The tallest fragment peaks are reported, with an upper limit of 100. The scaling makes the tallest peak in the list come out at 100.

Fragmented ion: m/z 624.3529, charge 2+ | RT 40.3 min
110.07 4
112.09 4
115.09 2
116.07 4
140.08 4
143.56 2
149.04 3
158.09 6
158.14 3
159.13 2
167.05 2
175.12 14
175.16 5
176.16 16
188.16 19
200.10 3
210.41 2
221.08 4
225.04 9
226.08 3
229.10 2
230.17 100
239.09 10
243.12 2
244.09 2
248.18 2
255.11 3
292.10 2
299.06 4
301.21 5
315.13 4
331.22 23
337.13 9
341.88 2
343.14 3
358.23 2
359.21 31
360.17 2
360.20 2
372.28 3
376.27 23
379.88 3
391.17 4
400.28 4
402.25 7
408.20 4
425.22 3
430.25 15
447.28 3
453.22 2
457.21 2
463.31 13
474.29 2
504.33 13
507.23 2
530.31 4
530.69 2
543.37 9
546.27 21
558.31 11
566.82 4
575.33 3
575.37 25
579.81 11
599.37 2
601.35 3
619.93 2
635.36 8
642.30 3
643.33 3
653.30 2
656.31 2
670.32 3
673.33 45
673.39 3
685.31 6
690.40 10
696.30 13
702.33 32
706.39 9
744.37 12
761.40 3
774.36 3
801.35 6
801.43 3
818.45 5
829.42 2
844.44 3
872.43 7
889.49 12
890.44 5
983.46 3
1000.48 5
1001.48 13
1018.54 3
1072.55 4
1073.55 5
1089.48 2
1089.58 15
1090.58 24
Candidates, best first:
#1 [TMT6plex]-EAQDAQK[TMT6plex] (very strong, 99%)
Modifications: a TMT 6/10/11-plex tag on the N-terminus and a TMT 6/10/11-plex tag on K7
Calculated mass: 1246.6923 Da
Matched intensity: 45%
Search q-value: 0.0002
From protein: Programmed cell death protein 2-like (PDCD2L, Q9BRP1)
Residues: 107-113
Organism: Homo sapiens
Fragment matches: tag ion at 230.17 | int AQD at 315.13 | a1+ at 331.22 | b1+ at 359.21 | y1+ at 376.27 | a2+ at 402.25 | b2+ at 430.25 | y2+ at 504.33 | a3+ at 530.31 | b3+ at 558.31 | y3+ at 575.37 | b4-NH3+ at 656.31 | b4+ at 673.33 | y4+ at 690.40 | b5+ at 744.37 | y5-NH3+ at 801.43 | y5+ at 818.45 | a6+ at 844.44 | b6+ at 872.43 | y6+ at 889.49

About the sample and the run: The sample comes from Homo sapiens. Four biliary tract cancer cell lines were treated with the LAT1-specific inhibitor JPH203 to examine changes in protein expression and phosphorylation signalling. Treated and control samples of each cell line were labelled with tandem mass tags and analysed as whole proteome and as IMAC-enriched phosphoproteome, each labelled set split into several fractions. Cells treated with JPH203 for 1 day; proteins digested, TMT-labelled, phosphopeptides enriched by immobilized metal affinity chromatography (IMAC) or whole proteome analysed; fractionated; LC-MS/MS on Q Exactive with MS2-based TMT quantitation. Recorded for this sample: strain: KKU-213; material: biliary tract cancer cells; extract: whole proteome. Digested with trypsin. Instrument for these spectra: Q Exactive.